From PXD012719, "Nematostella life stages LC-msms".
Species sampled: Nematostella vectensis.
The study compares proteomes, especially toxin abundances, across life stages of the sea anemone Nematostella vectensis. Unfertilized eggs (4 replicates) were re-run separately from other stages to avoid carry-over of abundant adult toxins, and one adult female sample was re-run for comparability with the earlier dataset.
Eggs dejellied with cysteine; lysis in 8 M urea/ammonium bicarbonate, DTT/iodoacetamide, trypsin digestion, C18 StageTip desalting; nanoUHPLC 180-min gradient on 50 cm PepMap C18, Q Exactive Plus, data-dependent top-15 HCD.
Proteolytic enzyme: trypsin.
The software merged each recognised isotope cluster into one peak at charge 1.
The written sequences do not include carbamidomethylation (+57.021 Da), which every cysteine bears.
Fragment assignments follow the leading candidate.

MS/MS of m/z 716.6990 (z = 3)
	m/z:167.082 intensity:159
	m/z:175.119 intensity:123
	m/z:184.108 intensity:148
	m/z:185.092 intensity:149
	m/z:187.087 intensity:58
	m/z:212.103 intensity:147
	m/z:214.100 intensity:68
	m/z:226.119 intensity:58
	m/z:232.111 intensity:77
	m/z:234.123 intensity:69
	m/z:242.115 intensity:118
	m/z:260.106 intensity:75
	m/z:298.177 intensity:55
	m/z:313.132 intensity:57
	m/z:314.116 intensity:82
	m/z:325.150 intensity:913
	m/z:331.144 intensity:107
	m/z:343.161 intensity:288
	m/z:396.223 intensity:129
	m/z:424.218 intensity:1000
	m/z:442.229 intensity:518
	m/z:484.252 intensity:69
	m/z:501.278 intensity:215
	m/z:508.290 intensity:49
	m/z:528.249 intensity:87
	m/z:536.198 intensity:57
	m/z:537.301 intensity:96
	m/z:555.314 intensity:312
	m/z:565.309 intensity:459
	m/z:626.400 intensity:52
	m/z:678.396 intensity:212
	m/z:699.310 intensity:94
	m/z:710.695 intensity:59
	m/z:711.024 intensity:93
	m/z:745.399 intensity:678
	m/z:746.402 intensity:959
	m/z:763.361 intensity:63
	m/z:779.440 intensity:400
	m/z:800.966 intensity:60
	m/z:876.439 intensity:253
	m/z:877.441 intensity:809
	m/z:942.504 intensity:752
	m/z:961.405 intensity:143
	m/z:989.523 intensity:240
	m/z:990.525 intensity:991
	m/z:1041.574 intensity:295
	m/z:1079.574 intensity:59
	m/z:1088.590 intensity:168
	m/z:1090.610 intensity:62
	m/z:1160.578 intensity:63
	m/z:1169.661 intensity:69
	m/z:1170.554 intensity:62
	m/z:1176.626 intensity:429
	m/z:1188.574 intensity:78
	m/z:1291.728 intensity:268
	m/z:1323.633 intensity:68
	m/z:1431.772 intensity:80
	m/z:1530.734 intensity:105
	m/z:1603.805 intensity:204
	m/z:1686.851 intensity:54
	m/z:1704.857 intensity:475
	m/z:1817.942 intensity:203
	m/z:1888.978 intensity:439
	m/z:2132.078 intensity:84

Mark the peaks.
- 175.119: y1 +R
- 508.290: y4 +SVF
- 565.309: y5 +G
- 678.396: y6 +I
- 779.440: y7 +T
- 942.504: y8 +Y
- 1041.574: y9 +V
- 1169.661: y10 +K
- 1431.772: y12 +FD
- 1603.805: y14 +GD
- 1704.857: y15 +T
- 1817.942: y16 +L
- 1888.978: y17 +A
- 260.106: b2 +QM
- 331.144: b3 +A
- 1686.851: y15-H2O
- 313.132: b3-H2O
- 314.116: b3-NH3
- 528.249: b5-NH3
- 699.310: b7-H2O
- 961.405: b9-H2O
- 1188.574: b11-H2O
- 232.111: a2
- 710.695: precursor-H2O+++
- 711.024: precursor-NH3+++

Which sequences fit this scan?
QMALTGDFDKVYTIGSVFR
Match probability: 0.99

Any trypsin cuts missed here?
1 found, after K10.

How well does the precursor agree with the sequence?
Calculated m/z 716.6980 implies an error of +1.4 ppm.